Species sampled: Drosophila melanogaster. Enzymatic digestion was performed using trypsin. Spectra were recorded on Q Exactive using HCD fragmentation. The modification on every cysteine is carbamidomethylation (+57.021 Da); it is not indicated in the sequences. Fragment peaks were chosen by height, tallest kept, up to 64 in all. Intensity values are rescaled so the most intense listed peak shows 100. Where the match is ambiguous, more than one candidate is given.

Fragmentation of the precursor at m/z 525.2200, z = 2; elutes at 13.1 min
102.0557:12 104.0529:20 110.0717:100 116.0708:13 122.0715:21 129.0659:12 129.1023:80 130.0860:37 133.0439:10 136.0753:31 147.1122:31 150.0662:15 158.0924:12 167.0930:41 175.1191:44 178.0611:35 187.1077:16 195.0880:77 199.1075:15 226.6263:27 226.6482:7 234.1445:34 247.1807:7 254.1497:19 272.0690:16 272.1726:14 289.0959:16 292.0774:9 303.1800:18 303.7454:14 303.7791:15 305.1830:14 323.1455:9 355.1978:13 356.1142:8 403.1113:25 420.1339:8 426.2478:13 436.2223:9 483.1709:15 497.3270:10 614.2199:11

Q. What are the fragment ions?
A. imm M 104.05 | imm H 110.07 | y1-H2O 129.10 | y1-NH3 130.09 | imm C(cam) 133.04 | y1 147.11 | a2 167.09 | b2 195.09 | y2 234.14 | int(QC) 289.10 | int(CM) 292.08 | y3 305.18 | b3 323.15 | int(QCM) 420.13 | y4 436.22 | b4 483.17 | b5 614.22

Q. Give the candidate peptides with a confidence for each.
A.
* GHQCMMASK, probability 0.99

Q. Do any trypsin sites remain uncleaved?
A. Zero.